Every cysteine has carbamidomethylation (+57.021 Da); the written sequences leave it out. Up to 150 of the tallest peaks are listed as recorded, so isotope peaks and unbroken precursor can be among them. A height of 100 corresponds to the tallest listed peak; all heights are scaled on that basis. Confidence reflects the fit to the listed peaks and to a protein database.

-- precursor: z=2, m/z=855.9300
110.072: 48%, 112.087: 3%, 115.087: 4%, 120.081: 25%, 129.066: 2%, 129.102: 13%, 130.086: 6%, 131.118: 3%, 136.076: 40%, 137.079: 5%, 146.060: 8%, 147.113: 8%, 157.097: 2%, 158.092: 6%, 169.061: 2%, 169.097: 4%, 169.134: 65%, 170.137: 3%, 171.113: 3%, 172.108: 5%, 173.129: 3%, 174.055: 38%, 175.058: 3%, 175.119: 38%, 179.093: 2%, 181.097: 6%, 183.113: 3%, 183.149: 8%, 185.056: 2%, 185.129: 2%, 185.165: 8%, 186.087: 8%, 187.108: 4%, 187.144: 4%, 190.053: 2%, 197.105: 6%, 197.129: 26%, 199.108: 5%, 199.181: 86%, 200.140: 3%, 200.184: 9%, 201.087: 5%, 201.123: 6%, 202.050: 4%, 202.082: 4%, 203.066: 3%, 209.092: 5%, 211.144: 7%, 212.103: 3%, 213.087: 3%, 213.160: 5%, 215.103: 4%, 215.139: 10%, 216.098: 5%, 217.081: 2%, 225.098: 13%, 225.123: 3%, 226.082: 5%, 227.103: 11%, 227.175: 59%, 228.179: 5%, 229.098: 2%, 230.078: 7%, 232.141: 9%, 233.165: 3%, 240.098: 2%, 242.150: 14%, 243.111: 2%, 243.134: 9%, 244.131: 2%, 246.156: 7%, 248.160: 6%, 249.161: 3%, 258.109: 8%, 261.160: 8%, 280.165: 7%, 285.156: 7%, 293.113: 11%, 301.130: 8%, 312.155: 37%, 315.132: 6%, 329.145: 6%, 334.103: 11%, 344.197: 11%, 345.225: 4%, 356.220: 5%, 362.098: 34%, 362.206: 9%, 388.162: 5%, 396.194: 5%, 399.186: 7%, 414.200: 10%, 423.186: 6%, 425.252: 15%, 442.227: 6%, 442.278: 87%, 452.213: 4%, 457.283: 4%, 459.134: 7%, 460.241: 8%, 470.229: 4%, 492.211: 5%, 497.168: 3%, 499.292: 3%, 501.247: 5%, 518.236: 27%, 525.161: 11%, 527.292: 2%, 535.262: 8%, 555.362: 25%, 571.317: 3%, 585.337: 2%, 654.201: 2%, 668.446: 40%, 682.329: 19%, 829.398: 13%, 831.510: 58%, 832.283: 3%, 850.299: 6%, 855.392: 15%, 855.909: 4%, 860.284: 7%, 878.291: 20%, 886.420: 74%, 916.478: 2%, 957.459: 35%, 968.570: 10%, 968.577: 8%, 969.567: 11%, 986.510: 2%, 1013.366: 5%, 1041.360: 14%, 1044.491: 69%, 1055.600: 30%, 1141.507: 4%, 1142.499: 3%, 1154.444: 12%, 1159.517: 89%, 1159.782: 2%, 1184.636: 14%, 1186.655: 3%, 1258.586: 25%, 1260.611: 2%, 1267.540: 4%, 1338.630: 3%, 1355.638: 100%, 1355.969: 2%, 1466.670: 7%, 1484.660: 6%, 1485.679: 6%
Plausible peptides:
1. LLEPVDSAGFFW[Dioxidation]AAR, 90%
Modifications: dioxidation on W12 | Monoisotopic mass: 1709.8413 Da | Error: +2.4 ppm | Bonds covered: 12 of 14 | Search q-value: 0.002 | Observed mass: 1709.845 Da | Order not fixed by the main ion series: W12-A13
Peak labels: y12 1355.638, y10 1159.517, a2 199.181, y7 886.420, y9 1044.491, b2 227.175, y1 175.119, internal-PVD 312.155, y8 957.459, y4-17 518.236, Imm-F 120.081, y11 1258.586, y5 682.329, y6 829.398, a2 M+1 200.184, y4 535.262, y13-18 1466.670, internal-PVDS 399.186, y2 246.156, y1-17 158.092, b3 356.220, b2 M+1 228.179, internal-SAG 216.098, y10-18 1141.507, Imm-R-17 112.087

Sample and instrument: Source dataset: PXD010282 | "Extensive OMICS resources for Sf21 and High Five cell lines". Species in the dataset: Spodoptera frugiperda and Trichoplusia ni. Cleavage enzyme: trypsin. Where isotope peaks gave a fragment's charge, it was converted to its singly charged m/z.